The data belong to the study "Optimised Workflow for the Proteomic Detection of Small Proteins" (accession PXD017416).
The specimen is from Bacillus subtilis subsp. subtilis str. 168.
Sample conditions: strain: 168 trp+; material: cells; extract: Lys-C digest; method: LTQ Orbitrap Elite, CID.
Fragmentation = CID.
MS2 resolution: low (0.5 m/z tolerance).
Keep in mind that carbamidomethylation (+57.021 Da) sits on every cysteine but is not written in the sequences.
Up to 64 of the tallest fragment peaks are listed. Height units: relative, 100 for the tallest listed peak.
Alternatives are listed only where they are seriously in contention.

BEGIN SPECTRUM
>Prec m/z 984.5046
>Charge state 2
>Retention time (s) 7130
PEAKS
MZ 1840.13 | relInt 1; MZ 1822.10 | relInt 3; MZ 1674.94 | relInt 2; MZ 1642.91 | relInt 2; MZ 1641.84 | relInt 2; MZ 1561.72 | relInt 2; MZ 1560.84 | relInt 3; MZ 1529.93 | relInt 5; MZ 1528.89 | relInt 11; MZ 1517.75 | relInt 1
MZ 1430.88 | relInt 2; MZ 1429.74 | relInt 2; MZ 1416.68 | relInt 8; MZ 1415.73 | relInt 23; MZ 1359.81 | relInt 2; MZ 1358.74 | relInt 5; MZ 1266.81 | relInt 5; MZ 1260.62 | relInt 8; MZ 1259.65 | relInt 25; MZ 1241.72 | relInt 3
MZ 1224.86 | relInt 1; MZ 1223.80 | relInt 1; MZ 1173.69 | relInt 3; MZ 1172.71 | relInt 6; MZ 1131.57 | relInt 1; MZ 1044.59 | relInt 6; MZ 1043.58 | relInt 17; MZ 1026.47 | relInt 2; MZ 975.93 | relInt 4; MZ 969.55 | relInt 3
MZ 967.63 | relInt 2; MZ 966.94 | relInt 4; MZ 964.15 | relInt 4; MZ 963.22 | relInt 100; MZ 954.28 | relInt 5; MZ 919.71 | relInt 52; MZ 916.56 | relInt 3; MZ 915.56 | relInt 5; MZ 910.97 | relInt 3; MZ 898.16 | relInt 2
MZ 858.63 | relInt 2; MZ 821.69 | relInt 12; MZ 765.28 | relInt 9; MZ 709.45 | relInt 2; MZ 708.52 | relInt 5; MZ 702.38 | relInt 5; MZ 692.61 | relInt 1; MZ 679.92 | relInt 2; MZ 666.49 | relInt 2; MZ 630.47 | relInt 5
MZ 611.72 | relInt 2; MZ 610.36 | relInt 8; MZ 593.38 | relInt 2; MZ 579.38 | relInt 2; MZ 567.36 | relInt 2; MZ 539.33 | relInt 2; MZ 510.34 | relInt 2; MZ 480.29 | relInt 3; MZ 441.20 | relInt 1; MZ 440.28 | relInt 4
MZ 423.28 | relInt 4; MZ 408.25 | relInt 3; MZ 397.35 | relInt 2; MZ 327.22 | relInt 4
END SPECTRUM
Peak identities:
m/z 408.25: y4
m/z 539.33: y5
m/z 702.38: y6
m/z 858.63: y7
m/z 915.56: y8
m/z 1043.58: y10
m/z 1172.71: y11
m/z 1259.65: y12
m/z 630.47: y12^2+
m/z 1358.74: y13
m/z 679.92: y13^2+
m/z 1415.73: y14
m/z 708.52: y14^2+
m/z 1528.89: y15
m/z 765.28: y15^2+
m/z 821.69: y16^2+
m/z 919.71: y18^2+
m/z 327.22: b3
m/z 440.28: b4
m/z 610.36: b6
m/z 709.45: b7
m/z 1266.81: b13
m/z 1429.74: b14
m/z 1560.84: b15
m/z 1674.94: b17
m/z 1822.10: b18
m/z 969.55: y9-17
m/z 1026.47: y10-17
m/z 1241.72: y12-18
m/z 423.28: b4-17
m/z 593.38: b6-17
m/z 441.20: b4 isotope
m/z 916.56: y8 isotope
m/z 1044.59: y10 isotope
m/z 1173.69: y11 isotope
m/z 1260.62: y12 isotope
m/z 1359.81: y13 isotope
m/z 1416.68: y14 isotope
m/z 1529.93: y15 isotope
m/z 1561.72: b15 isotope
Top hit: (+43.01)-SPVILGVSEGAGRYMGGFK (confidence 85%)
PTMs: carbamylation on the N-terminus
Chemical formula: C87H138N24O26S
Monoisotopic mass: 1966.9935 Da
Intensity explained: 65%
Bonds covered: 15 of 18
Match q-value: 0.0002
Protein: Probable fructose-bisphosphate aldolase (fbaA, P13243)
Residues: 43-61
Organism: Bacillus subtilis